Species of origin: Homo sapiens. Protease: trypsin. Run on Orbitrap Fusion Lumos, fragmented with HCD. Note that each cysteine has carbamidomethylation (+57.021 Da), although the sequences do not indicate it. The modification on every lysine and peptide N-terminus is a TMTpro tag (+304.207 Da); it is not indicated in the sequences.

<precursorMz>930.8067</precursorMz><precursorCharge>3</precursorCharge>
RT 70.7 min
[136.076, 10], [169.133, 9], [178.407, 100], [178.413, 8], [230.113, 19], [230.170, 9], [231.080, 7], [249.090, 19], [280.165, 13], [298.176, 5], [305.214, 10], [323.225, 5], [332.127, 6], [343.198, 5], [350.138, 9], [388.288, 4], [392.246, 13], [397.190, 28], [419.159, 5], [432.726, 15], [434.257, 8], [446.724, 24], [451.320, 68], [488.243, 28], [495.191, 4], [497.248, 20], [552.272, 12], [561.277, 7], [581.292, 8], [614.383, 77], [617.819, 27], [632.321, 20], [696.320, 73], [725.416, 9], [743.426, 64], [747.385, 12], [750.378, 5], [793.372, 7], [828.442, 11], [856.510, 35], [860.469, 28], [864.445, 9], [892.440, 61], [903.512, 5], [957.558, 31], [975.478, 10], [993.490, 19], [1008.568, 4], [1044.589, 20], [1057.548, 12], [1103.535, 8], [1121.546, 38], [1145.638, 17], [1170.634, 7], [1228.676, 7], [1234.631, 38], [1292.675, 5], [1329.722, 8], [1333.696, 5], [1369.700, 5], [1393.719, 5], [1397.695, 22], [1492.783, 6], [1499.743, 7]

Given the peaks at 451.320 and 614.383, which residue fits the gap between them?
The residue matching the gap of 163.063 is tyrosine (Y), residue mass 163.063.

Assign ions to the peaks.
mz,ion
136.076,Y immonium
230.113,int(TQ)
231.080,int(TM(+15.99)-H2O)
249.090,int(TM(+15.99))
280.165,int(PVT-H2O)
298.176,int(PVT)
305.214,intact tag
332.127,int(TM(+15.99)T-H2O)
343.198,int(TQL)
350.138,int(TM(+15.99)T)
434.257,b1
451.320,y1
581.292,b2
614.383,y2
632.321,b3-CH4SO
696.320,b3
725.416,y3-H2O
743.426,y3
793.372,b4
828.442,b5-CH4SO
856.510,y4
864.445,a5
892.440,b5
957.558,y5
975.478,b6-H2O
993.490,b6
1044.589,y6
1057.548,b7-CH4SO
1103.535,b7-H2O
1121.546,b7
1145.638,y7
1170.634,b8-CH4SO
1228.676,y8-CH4SO
1234.631,b8
1292.675,y8
1329.722,y9-CH4SO
1333.696,b9-CH4SO
1369.700,a9
1393.719,y9
1397.695,b9
1492.783,y10-CH4SO

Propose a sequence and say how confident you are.
EM(+15.99)DPVTQLYTM(+15.99)TSTLEYK
Match confidence: very strong, 99%

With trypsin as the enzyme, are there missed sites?
No missed cleavages.

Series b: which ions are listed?
b1, b2, b3, b4, b5, b6, b7, b8 and b9.

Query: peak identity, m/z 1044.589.
The identity of the m/z 1044.589 peak is y6: the last 6 residues (STLEYK), charge 1+.

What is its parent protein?
CD166 antigen (ALCAM, Q13740), residues 191 to 208.